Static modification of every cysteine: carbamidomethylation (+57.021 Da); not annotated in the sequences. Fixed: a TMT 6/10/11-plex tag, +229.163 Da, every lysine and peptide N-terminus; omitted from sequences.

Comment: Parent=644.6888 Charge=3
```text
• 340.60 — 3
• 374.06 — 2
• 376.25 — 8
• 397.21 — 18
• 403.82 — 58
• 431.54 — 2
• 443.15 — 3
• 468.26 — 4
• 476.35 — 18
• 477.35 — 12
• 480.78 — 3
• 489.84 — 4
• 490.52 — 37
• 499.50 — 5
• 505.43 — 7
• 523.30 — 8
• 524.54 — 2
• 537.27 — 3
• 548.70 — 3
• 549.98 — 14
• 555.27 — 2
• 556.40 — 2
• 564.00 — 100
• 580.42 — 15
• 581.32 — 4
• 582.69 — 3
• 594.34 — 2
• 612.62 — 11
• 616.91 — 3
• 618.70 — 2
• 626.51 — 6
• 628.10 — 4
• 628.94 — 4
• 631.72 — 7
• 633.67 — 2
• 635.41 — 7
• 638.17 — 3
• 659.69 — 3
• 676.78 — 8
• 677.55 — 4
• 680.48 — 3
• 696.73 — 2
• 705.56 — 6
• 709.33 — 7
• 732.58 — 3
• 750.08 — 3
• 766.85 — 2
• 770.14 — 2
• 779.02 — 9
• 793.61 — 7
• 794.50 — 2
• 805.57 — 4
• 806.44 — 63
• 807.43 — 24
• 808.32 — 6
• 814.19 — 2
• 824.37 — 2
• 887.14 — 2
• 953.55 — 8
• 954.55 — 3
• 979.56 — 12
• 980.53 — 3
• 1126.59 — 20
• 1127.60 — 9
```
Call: QHGQLWFPEGFK
Match probability: 99%
Could also be: nothing close
PTMs: only the fixed ones
Calculated mass: 1931.0459 Da
Precursor mass error: -0.7 ppm
Source protein: Neurogenic locus notch homolog protein 1 (NOTCH1, P46531)
Location: 1763-1774
Stretches of unproven order: Q1-Q4
Peak labels:
  376.25 y1+
  397.21 b5++
  403.82 y5++
  490.52 b6++
  523.30 y2+
  564.00 b7++
  580.42 y3+
  581.32 y3+ M+1
  612.62 b8++
  680.48 b4+
  709.33 y4+
  779.02 b11++ or y11-H2O++
  806.44 y5+
  807.43 y5+ M+1
  953.55 y6+
  954.55 y6+ M+1
  979.56 b6+
  980.53 b6+ M+1
  1126.59 b7+
  1127.60 b7+ M+1

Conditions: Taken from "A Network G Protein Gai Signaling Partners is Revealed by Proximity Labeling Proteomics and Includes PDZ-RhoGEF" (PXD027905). Sampled organism(s): Homo sapiens. Protein cleavage by trypsin. Acquisition details: instrument Orbitrap Fusion, fragmentation CID. Fragment tolerance: 0.5 m/z.